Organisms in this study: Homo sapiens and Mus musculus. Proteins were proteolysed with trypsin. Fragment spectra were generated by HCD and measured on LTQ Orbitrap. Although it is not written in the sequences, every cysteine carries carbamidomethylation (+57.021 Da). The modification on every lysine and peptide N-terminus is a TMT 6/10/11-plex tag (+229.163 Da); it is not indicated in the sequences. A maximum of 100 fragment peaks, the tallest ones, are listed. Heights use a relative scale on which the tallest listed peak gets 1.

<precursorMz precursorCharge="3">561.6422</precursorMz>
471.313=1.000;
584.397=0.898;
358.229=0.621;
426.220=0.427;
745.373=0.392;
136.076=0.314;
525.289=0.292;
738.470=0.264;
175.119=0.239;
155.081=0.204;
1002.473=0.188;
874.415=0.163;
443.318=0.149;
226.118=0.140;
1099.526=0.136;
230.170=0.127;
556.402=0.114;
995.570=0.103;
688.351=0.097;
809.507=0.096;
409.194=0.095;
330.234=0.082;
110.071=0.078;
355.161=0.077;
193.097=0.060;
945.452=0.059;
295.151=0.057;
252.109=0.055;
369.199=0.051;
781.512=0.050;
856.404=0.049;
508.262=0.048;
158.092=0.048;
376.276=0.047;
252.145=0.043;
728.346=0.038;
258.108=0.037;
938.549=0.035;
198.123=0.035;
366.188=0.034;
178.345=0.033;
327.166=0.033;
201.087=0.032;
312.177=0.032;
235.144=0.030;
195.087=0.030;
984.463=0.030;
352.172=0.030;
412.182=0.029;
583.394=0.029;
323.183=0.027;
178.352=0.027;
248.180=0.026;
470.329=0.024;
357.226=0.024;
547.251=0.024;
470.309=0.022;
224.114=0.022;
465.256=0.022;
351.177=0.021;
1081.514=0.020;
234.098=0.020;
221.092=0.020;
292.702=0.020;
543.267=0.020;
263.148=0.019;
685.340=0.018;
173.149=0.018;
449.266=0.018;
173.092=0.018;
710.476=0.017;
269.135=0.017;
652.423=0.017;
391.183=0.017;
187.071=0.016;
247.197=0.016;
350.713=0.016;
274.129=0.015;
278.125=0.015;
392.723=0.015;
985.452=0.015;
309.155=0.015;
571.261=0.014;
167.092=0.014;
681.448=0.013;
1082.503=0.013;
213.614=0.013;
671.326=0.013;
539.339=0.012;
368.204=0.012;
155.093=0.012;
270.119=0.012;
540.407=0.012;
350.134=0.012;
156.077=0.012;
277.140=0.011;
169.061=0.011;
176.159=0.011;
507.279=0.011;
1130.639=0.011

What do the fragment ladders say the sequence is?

The precursor ion (m/z 561.6422, charge 3+) has a neutral mass of 1681.905 Da.

y ions: C-terminus first, starting mass water plus a proton (19.018):
y1 175.119: +156.101 = R
y2 312.177: +137.058 = H
y3 369.199: +57.022 = G
y4 426.220: +57.021 = G
y5 525.289: +99.069 = V
y6 688.351: +163.062 = Y
y7 745.373: +57.022 = G
y8 874.415: +129.042 = E
y9 945.452: +71.037 = A
y10 1002.473: +57.021 = G
y11 1099.526: +97.053 = P
Interval from the last y ion to the full peptide (MH+): 583.39 = a gap, left open

b series, N-terminal end first, starting from the mass of a proton (1.007):
b1 358.229: +357.222 = Q with the terminal +229.16
b2 471.313: +113.084 = L/I
b3 584.397: +113.084 = L/I
b4 681.448: +97.051 = P
b5 738.470: +57.022 = G
b6 809.507: +71.037 = A
b7 938.549: +129.042 = E
b8 995.570: +57.021 = G

Peptide matched to the spectrum: QLLPGAEGYVGGHR, computed mass 1681.910 Da. The masses do not tell L from I, so that choice is not read from the ladders.

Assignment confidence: 0.99
Interpreted peaks:
- b2, 471.313
- b3, 584.397
- b1, 358.229
- y4, 426.220
- y7, 745.373
- immonium Y, 136.076
- y5, 525.289
- b5, 738.470
- y1, 175.119
- internal PG, 155.081
- y10, 1002.473
- y8, 874.415
- a2, 443.318
- internal PGA, 226.118
- y11, 1099.526
- intact tag, 230.170
- a3, 556.402
- b8, 995.570
- y6, 688.351
- b6, 809.507
- y4-NH3, 409.194
- a1, 330.234
- immonium H, 110.071
- internal PGAE, 355.161
- internal GY-CO, 193.097
- y9, 945.452
- y2-NH3, 295.151
- internal GGH, 252.109
- y3, 369.199
- a6, 781.512
- y8-H2O, 856.404
- y5-NH3, 508.262
- y1-NH3, 158.092
- y7-NH3, 728.346
- internal GAE, 258.108
- b7, 938.549
- internal AE, 201.087
- y2, 312.177
- internal GH, 195.087
- y10-H2O, 984.463
- y3-NH3, 352.172
- internal PGAEG, 412.182
- internal VGGH, 351.177
- y11-H2O, 1081.514
- internal GY, 221.092
- y5++, 263.148
- internal AE-CO, 173.092
- a5, 710.476
- internal EG, 187.071
- y10-NH3, 985.452
- internal GH-CO, 167.092
- b4, 681.448
- y11-NH3, 1082.503
- y4++, 213.614
- y6-NH3, 671.326
- internal EGY, 350.134
- internal EG-H2O, 169.061